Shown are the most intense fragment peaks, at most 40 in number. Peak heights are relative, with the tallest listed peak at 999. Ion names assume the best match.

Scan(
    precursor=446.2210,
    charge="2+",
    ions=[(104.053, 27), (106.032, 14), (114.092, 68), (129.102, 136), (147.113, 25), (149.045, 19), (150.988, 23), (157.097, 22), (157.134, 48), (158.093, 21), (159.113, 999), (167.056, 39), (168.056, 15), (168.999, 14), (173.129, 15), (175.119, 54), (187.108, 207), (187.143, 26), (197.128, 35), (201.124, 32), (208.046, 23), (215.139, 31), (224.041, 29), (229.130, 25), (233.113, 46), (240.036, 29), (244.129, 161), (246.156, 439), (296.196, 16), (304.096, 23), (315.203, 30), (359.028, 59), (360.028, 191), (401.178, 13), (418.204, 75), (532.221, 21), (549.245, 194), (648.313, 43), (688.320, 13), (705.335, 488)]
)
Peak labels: y_1 +R (175.119); y_2 +A (246.156); y_4 +GD (418.204); y_5 +M (549.245); y_6 +V (648.313); y_7 +G (705.335); b_2 +SV (187.108); b_3 +G (244.129); y_1-NH3 (158.093); y_2-NH3 (229.130); y_4-NH3 (401.178); y_5-NH3 (532.221); a_2 (159.113); internal-VG-CO (129.102); internal-VG (157.097); internal-MGD (304.096); imm M (104.053)
Best match: SVGVMGDAR
Estimated confidence: near certain
Other candidates: -
Molecular formula: C35H62N12O13S
Error: -0.6 ppm
Explained intensity: 78%
Backbone bonds with an ion: 6 of 8
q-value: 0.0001
Protein match: GMP synthase [glutamine-hydrolyzing] (guaA, P29727)
Protein positions: 444-452
Protein's organism: Bacillus subtilis
Order not fixed by the main ion series: S1-V2, G6-D7

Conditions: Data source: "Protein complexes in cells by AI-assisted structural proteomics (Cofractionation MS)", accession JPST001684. Taxonomy: Bacillus subtilis subsp. subtilis str. 168. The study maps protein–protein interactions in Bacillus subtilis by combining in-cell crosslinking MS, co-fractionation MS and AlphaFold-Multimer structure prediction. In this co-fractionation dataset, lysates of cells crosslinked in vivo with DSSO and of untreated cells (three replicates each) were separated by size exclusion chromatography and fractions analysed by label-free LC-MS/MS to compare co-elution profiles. Conditions of this sample: strain: 168. Enzyme: trypsin. The instrument was Q Exactive.